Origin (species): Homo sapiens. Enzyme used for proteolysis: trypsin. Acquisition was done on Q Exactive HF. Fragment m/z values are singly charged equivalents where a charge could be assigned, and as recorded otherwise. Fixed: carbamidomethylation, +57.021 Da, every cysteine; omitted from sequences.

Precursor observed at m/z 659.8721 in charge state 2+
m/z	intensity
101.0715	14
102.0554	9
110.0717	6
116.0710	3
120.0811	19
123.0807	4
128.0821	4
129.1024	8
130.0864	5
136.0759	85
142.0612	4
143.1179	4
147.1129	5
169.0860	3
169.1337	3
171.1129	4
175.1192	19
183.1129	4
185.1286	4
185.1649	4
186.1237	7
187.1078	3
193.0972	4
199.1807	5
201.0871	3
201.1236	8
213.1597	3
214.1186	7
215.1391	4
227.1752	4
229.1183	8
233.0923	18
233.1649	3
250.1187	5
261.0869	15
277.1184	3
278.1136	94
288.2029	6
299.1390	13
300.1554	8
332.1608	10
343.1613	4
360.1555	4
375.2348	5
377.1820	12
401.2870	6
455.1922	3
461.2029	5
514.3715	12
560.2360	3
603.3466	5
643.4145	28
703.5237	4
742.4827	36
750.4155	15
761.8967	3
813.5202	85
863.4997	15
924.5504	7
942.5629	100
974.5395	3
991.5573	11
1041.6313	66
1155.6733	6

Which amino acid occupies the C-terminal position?
Arginine, symbol R.

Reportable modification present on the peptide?
No modification to report.

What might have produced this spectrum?
#1 YNVEAVELLIR, confident, 99%

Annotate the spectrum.
102.06 = immonium E, 136.08 = immonium Y, 143.12 = int AV-CO, 171.11 = int AV, 175.12 = y(1), 186.12 = int NV-CO, 199.18 = int LL-CO, 201.09 = int EA, 201.12 = int VE-CO, 214.12 = int NV, 227.18 = int LL, 229.12 = int VE, 250.12 = a(2), 261.09 = b(2)-NH3, 278.11 = b(2), 288.20 = y(2), 300.16 = int VEA, 343.16 = int NVE, 360.16 = b(3)-NH3, 377.18 = b(3), 401.29 = y(3), 514.37 = y(4), 560.24 = b(5)-NH3, 643.41 = y(5), 742.48 = y(6), 813.52 = y(7), 924.55 = y(8)-H2O, 942.56 = y(8), 1041.63 = y(9), 1155.67 = y(10)